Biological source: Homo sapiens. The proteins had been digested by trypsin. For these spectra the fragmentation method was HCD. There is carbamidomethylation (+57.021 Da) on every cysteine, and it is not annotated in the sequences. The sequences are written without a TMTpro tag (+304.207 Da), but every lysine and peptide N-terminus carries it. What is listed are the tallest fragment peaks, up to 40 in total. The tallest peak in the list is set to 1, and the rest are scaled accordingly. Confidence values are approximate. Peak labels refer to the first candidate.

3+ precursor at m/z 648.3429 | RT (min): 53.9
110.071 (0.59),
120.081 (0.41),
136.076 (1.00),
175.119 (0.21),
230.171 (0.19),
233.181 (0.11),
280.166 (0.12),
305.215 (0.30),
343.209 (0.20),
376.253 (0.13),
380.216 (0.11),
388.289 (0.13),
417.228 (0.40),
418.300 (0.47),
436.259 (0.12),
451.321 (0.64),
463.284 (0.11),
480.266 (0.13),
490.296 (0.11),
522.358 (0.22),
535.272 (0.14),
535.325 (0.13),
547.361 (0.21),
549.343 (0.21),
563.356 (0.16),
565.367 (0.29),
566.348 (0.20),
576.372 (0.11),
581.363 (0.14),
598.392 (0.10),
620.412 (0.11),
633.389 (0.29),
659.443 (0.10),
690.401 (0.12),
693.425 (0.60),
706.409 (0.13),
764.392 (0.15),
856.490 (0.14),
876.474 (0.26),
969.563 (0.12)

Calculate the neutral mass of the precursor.
1942.007 Da [(m/z − 1.00728) × 3].

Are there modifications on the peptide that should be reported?
Yes. Modification(s): oxidation on M9.

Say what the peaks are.
y1 +K at 451.32, y2 +D at 566.35, b1 +L at 418.30, b2 +F at 565.37, b3 +Q at 693.43, b4 +Y at 856.49, b2-H2O at 547.36, imm F at 120.08, imm Y at 136.08, whole tag at 305.22

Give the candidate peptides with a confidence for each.
LFQYASTDM(+15.99)DK, probability 99%